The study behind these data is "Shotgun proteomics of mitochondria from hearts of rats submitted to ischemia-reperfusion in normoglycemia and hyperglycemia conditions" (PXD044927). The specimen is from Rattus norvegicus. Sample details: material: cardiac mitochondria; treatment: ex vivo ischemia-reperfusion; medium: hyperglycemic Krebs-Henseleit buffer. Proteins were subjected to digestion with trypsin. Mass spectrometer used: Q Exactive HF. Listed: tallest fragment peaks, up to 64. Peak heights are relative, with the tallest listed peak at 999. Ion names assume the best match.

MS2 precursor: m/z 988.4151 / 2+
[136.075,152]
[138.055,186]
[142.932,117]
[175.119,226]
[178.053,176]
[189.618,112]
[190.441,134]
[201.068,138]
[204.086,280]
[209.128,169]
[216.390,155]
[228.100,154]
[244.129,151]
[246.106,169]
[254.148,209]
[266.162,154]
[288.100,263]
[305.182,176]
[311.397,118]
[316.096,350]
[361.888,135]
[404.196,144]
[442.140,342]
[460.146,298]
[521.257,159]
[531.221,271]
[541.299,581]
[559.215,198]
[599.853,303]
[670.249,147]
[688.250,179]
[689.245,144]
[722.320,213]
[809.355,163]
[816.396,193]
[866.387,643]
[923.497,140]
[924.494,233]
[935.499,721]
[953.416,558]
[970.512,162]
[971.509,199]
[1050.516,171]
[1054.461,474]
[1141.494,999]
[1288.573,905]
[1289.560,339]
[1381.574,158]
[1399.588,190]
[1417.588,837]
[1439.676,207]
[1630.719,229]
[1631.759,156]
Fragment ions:
305.182 → y3 +TGK
521.257 → y5 +TD
722.320 → y7 +SN
809.355 → y8 +S
866.387 → y9 +G
953.416 → y10 +S
1054.461 → y11 +T
1141.494 → y12 +S
1288.573 → y13 +F
1417.588 → y14 +E
316.096 → b2 +SC(nem)
460.146 → b4 +SG
559.215 → b5 +V
688.250 → b6 +E
1399.588 → y14-18
442.140 → b4-18
670.249 → b6-18
288.100 → a2
531.221 → a5
244.129 → int SGV
246.106 → int TSG
Assignment: SC(nem)SGVEFSTSGSSNTDTGK (prob. 0.99)
Mods: N-ethylmaleimide on C2
Explained intensity: 53%
Bond coverage: 12 of 18
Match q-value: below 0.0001
From protein: Non-selective voltage-gated ion channel VDAC2 (Vdac2, P81155)